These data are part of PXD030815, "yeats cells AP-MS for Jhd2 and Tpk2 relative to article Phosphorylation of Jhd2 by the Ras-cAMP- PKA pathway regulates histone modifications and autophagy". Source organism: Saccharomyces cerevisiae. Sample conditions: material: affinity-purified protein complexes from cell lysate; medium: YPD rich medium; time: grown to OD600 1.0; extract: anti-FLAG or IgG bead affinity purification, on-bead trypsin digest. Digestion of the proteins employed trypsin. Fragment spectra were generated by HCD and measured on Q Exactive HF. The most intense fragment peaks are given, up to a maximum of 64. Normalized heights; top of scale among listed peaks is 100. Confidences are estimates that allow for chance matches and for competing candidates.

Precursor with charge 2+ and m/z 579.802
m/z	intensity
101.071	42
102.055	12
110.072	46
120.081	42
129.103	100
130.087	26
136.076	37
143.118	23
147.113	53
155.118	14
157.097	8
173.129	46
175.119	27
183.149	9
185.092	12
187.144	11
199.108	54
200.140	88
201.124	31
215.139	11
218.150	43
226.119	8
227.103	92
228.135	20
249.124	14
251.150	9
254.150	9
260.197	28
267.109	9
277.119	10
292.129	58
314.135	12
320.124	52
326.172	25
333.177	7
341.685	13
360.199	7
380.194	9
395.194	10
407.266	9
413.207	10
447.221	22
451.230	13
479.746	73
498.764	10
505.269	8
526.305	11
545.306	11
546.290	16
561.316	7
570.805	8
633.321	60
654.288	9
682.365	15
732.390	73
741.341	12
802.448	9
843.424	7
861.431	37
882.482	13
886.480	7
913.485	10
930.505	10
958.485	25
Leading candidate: ISPEVSVNDAK
Estimated confidence: very strong, 99%
Lower-ranked matches: none
Elemental formula: C49H83N13O19
Theoretical neutral mass: 1157.5928 Da
Intensity explained: 47%
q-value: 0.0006
Peaks accounted for:
147.113: y1
218.150: y2
333.177: y3
447.221: y4
546.290: y5
633.321: y6
732.390: y7
861.431: y8
958.485: y9
479.746: y9++
201.124: b2
129.103: y1-H2O
130.087: y1-NH3
200.140: y2-H2O
843.424: y8-H2O
173.129: a2
570.805: precursor-H2O++
314.135: int. SPE
326.172: int. PEV
102.055: immonium E